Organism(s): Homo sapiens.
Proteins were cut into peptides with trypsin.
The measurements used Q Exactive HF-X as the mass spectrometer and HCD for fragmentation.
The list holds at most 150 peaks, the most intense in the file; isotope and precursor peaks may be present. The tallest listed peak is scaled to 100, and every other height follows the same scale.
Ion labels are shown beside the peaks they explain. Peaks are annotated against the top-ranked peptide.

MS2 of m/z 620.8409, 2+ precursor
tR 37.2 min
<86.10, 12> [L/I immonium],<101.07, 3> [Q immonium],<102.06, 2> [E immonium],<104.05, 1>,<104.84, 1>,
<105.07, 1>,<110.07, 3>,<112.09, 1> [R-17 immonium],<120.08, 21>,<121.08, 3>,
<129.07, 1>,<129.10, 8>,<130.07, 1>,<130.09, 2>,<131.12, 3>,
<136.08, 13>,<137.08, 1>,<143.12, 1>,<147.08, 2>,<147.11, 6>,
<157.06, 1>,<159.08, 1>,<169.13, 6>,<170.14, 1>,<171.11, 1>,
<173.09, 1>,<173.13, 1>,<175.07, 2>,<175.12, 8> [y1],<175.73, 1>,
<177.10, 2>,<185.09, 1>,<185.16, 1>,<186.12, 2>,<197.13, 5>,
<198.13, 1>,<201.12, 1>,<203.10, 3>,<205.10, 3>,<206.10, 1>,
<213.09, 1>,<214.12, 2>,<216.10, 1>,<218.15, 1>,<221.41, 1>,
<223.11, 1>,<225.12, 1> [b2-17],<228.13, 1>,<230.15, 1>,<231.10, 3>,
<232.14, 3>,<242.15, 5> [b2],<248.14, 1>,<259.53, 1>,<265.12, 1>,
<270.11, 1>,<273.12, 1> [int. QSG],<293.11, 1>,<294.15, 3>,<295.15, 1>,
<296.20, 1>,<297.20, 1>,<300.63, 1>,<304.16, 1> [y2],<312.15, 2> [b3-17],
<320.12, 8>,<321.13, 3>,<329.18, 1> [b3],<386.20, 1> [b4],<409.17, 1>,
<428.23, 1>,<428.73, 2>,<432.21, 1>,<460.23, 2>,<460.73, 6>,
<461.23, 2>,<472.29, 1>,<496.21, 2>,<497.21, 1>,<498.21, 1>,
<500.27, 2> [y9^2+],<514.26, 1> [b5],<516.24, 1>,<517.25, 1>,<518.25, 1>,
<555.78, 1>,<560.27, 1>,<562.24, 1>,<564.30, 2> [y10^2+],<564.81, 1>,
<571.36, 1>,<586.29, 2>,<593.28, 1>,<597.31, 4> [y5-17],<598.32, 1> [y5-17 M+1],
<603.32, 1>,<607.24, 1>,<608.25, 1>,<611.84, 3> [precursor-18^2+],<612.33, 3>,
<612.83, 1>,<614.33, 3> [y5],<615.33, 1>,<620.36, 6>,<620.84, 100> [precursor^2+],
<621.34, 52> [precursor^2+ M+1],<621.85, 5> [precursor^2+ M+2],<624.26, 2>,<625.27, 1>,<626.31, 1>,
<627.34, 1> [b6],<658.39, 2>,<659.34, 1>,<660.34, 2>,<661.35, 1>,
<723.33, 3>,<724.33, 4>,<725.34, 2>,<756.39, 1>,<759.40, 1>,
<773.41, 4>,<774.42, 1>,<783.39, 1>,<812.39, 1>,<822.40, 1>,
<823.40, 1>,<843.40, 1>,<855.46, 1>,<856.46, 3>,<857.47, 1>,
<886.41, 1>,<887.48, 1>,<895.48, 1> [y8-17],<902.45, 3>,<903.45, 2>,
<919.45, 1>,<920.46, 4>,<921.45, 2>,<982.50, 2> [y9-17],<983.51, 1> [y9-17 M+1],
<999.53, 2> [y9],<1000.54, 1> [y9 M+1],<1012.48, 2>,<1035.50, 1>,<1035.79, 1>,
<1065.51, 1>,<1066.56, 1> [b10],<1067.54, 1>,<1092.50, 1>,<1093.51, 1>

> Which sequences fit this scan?
LQSGQIPGRER
Confidence: firm
Could also be: none

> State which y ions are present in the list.
y1, y2, y5, y9 and y10.

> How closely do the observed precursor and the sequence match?
m/z (calc) = 620.8415; error = -0.9 ppm.